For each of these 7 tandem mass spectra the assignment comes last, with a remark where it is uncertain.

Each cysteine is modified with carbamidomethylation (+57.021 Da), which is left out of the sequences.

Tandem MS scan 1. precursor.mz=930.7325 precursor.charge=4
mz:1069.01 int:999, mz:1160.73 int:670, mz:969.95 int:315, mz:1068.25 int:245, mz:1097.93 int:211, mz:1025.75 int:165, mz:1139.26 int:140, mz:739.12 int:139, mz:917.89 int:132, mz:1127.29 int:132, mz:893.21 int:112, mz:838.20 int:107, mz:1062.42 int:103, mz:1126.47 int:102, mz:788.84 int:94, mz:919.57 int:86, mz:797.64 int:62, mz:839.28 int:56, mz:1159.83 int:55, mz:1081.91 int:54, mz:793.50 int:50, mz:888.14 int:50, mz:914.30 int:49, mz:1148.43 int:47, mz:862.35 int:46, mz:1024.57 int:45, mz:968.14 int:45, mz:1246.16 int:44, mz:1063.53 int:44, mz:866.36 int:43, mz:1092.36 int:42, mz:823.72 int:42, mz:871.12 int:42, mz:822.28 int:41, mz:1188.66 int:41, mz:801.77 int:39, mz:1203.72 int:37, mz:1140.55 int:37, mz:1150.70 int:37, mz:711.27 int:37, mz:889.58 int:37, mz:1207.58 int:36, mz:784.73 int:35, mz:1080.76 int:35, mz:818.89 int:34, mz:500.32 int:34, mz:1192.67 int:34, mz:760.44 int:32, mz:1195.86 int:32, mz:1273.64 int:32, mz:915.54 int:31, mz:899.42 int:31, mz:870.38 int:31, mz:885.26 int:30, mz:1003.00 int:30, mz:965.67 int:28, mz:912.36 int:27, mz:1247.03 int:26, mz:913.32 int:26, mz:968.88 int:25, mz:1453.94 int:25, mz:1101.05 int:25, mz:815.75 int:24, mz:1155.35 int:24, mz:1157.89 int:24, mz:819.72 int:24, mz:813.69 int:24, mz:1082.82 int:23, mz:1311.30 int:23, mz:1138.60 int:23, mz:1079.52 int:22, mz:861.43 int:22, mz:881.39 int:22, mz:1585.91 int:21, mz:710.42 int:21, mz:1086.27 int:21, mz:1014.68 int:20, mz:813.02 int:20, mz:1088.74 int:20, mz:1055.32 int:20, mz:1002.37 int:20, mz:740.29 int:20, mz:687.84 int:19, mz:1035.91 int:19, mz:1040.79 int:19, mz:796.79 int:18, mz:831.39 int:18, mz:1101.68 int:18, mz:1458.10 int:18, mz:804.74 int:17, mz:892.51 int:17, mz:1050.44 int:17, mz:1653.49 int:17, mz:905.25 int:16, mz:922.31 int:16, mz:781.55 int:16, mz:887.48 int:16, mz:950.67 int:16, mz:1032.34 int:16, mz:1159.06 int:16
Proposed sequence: IETSSPTVTEGQTLDLNCVVVGRPQATITWYKR - 99%
Peak labels: 500.32 -> b5-H2O, 739.12 -> y12 2+, 788.84 -> y13 2+, 838.20 -> y14 2+, 866.36 -> y6, 1024.57 -> y17 2+, 1062.42 -> y28-H2O 3+, 1068.25 -> y28 3+, 1126.47 -> y30 3+, 1138.60 -> y19 2+

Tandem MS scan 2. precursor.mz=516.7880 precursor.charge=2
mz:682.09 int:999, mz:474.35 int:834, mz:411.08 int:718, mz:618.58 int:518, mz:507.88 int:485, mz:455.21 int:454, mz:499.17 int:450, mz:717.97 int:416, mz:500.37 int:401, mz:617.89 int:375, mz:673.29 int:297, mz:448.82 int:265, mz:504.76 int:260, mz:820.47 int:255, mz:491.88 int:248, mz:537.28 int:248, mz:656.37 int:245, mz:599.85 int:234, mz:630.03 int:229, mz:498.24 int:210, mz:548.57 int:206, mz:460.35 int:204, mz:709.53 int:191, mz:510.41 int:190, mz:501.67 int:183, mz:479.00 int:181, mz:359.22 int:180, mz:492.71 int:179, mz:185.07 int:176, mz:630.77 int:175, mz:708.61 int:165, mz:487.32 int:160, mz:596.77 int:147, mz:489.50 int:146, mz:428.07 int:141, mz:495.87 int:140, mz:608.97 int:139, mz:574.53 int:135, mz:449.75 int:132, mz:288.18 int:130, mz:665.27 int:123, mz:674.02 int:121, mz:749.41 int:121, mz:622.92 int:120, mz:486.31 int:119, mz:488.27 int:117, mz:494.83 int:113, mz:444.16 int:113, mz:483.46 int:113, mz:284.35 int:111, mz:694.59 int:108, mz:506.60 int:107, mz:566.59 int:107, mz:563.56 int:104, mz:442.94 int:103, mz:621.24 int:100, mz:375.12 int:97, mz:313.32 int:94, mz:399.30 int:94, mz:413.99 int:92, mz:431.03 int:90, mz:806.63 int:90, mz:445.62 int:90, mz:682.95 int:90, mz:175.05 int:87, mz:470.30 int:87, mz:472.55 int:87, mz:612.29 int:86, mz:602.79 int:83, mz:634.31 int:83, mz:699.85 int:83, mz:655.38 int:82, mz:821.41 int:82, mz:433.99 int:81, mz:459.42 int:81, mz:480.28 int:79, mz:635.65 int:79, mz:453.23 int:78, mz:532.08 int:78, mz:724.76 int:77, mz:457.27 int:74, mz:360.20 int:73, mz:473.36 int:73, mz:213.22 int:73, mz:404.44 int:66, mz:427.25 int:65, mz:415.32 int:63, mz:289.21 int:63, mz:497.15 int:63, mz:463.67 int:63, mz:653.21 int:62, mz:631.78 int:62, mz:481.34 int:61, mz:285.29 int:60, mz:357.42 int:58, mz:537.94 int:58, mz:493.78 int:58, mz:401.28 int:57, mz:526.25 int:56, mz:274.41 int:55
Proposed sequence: no reliable match

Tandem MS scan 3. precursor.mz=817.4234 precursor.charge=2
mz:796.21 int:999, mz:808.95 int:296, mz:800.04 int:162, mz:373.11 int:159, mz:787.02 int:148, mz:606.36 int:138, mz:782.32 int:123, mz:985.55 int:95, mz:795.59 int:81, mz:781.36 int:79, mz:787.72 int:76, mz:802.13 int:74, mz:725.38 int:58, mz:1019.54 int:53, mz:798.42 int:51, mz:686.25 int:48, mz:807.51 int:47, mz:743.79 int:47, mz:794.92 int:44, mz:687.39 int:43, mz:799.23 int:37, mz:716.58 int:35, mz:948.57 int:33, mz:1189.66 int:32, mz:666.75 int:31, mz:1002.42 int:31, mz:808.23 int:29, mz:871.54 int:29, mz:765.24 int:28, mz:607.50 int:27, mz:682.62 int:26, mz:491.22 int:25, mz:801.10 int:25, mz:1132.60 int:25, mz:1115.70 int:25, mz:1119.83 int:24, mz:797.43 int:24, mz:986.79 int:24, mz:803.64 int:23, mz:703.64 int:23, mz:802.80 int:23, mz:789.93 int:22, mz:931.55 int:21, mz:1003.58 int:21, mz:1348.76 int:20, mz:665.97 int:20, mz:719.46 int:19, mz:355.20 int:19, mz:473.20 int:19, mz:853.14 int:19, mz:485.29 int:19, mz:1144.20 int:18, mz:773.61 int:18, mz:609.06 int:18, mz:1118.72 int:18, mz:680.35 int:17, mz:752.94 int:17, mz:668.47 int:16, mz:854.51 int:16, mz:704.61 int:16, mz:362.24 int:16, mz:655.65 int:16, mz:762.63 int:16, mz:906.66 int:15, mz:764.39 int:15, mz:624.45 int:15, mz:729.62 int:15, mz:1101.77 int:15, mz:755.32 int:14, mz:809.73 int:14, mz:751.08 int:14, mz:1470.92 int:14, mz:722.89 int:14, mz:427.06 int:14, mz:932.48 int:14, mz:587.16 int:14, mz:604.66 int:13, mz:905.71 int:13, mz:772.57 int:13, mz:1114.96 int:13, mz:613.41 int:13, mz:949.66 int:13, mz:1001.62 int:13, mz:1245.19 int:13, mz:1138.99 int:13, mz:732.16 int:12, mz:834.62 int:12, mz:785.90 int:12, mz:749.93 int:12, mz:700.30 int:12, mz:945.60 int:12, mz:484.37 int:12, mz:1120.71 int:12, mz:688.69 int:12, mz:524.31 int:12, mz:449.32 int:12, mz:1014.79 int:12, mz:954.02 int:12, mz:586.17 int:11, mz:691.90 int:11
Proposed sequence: unassigned

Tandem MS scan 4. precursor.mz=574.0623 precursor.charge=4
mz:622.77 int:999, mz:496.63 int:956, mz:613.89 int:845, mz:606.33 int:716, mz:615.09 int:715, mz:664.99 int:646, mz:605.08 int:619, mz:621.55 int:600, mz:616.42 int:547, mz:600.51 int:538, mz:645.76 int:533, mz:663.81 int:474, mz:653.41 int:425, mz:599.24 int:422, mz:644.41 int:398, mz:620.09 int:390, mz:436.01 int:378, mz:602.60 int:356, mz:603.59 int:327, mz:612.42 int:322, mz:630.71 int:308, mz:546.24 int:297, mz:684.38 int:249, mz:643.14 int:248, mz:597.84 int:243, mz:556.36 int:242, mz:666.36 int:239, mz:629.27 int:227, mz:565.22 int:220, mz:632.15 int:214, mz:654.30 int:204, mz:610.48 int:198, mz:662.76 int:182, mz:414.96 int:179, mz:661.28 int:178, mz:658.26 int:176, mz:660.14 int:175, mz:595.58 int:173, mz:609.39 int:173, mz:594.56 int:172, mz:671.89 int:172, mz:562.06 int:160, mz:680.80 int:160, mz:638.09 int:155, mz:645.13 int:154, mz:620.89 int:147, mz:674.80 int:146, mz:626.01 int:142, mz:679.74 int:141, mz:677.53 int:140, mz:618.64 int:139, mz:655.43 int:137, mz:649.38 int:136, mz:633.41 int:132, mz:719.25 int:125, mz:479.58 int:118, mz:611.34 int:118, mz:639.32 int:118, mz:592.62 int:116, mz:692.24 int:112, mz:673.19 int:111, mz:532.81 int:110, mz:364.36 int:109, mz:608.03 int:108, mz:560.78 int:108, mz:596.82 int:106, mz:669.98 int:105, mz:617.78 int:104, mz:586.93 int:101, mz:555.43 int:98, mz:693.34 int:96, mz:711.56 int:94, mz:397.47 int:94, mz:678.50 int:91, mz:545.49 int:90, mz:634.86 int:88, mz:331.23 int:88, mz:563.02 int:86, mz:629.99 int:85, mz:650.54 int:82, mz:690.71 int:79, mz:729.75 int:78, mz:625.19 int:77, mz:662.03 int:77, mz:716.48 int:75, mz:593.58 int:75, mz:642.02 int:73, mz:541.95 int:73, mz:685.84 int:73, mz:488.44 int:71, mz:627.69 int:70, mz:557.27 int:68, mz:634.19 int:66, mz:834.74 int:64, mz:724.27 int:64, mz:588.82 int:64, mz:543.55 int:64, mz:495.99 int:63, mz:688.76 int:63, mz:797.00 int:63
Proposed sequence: unidentified

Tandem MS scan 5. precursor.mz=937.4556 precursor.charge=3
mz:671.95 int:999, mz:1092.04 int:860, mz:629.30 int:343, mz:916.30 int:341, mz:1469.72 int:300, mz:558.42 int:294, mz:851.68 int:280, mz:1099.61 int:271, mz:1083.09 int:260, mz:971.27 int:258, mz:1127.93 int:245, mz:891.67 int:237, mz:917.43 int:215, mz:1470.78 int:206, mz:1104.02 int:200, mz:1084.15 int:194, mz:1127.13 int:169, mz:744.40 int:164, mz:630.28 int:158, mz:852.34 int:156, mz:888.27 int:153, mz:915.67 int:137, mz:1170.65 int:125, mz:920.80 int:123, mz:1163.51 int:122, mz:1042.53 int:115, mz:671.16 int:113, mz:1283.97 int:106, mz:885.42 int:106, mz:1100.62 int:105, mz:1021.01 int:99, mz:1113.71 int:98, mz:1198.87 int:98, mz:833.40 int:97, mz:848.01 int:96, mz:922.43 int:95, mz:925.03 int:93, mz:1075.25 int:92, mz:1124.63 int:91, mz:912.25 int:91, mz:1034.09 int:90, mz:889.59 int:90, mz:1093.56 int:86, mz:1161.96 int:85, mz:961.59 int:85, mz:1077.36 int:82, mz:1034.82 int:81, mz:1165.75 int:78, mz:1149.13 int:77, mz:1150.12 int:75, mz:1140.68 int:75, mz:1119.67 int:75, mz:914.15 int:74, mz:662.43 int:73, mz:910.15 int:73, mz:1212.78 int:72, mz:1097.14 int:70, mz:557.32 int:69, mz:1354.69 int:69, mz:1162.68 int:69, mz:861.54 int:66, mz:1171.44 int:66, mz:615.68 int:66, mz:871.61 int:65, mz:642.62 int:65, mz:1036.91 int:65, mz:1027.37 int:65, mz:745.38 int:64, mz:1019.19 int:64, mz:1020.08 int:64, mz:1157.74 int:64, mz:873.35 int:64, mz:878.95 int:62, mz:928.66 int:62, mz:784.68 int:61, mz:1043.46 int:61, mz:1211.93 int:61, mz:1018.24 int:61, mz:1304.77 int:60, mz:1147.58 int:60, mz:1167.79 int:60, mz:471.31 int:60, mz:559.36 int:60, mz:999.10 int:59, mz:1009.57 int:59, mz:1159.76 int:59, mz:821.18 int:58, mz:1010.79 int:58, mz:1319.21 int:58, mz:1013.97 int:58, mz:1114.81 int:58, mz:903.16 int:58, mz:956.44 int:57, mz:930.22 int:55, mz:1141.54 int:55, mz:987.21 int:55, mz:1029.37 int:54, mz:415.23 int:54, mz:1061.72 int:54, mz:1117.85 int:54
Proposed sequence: (-17.03)-CDRVDQLTAQLADLAARGEGESPQAR - 99%
Taxon: Mus musculus
Peak labels: 415.23 -> b3, 471.31 -> y4, 558.42 -> y5, 559.36 -> y5 13C, 629.30 -> b5, 630.28 -> b5 13C, 744.40 -> y7, 745.38 -> y7 13C, 821.18 -> y16 2+, 851.68 -> y24 3+, 852.34 -> b7-H2O, 873.35 -> y8, 885.42 -> y17 2+, 920.80 -> y18 2+, 971.27 -> y19 2+, 1034.09 -> b19 2+, 1042.53 -> b9, 1043.46 -> b9 13C, 1092.04 -> y21 2+, 1127.13 -> b21 2+, 1149.13 -> y22 2+, 1157.74 -> y11, 1170.65 -> b10 or b22 2+, 1198.87 -> y23 2+, 1354.69 -> b12, 1469.72 -> b13, 1470.78 -> b13 13C

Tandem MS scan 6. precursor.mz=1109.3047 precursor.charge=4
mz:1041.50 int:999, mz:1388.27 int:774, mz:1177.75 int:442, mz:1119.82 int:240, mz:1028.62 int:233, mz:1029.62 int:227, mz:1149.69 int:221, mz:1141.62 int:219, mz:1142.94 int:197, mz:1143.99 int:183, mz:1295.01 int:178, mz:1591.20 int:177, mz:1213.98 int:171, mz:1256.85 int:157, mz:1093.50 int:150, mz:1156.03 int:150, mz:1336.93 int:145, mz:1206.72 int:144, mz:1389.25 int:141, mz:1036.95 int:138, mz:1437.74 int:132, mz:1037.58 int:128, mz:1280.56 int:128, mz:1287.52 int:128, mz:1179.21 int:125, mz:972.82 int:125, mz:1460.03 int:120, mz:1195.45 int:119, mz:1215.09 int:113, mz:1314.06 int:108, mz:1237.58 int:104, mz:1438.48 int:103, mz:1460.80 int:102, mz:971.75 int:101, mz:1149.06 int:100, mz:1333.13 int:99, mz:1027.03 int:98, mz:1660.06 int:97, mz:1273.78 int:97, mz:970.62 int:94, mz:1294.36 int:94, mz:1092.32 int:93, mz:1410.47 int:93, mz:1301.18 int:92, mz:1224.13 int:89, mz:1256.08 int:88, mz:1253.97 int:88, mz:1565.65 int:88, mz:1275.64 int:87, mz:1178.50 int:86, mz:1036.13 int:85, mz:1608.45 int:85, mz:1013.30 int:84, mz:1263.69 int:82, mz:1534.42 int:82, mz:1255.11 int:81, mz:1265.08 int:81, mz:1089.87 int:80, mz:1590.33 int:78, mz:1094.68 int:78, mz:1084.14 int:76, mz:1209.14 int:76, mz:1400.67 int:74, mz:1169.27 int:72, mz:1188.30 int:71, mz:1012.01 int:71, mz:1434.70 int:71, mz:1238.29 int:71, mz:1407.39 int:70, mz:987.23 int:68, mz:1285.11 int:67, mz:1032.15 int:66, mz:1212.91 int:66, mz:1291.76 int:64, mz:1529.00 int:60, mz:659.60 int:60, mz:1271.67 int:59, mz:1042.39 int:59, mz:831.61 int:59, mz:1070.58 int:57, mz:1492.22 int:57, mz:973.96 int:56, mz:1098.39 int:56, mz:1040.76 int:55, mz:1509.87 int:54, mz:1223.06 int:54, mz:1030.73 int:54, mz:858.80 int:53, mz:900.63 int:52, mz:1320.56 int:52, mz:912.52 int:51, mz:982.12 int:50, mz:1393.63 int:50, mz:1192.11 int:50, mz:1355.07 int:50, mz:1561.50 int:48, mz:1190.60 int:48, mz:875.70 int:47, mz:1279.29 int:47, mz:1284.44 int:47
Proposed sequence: no reliable match

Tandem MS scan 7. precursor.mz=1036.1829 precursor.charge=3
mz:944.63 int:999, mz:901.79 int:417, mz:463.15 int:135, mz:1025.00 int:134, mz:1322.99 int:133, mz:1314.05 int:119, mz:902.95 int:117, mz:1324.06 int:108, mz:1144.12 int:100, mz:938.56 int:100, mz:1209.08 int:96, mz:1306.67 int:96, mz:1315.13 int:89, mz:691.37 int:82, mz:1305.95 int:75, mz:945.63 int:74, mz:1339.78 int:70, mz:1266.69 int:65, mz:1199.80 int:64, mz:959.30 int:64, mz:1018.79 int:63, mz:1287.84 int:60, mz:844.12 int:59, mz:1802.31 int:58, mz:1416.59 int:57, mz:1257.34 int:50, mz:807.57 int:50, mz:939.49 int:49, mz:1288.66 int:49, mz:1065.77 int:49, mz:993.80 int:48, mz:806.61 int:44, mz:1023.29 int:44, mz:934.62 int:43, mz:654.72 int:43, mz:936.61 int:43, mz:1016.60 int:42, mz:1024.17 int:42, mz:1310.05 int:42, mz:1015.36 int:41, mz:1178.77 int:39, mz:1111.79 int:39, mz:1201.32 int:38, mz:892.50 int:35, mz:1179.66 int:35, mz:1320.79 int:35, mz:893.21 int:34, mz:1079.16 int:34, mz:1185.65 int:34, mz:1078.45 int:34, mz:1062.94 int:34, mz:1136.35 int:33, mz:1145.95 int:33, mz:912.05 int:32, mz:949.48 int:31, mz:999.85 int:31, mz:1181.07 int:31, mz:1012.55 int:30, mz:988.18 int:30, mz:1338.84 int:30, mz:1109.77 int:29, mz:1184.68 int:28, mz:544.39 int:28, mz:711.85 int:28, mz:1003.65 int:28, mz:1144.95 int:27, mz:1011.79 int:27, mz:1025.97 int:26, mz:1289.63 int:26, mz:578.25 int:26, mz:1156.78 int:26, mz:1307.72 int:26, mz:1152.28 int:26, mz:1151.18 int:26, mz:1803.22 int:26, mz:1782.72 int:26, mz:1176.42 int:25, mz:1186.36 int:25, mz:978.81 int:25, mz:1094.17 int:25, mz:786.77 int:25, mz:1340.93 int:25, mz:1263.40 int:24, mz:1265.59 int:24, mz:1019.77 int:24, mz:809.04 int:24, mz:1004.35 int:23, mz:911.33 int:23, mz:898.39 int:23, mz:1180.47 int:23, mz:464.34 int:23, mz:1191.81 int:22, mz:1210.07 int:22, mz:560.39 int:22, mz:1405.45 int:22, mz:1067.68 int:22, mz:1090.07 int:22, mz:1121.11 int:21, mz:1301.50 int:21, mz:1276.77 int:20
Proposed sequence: EFPGFLENQKDPLAVDKIMKDLDQCR - 99%
Taxon: Mus musculus
Peak labels: 463.15 -> y3, 464.34 -> y3 13C, 691.37 -> y5 or b6, 901.79 -> y15 2+, 938.56 -> y24-H2O 3+ or y24-NH3 3+, 944.63 -> y24 3+, 1144.12 -> y19 2+, 1151.18 -> b20 2+, 1209.08 -> y20 2+ or b21 2+, 1306.67 -> y10, 1307.72 -> y10 13C, 1314.05 -> b23-H2O 2+ or b23-NH3 2+, 1322.99 -> b23 2+, 1338.84 -> y22 2+

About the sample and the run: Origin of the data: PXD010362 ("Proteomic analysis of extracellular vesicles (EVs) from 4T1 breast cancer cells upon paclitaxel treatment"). The biological source of the sample is Mus musculus. The study asks how chemotherapy changes the protein cargo of extracellular vesicles released by mouse 4T1 breast cancer cells. Cells were treated for 72 h with paclitaxel or its vehicle, cremophor, and EVs were isolated by ultracentrifugation for proteomics. Two acquisition batches each hold paired paclitaxel and vehicle samples. Spectra from LTQ Orbitrap Elite. Fragment masses are of low resolution, good to about 0.5 m/z.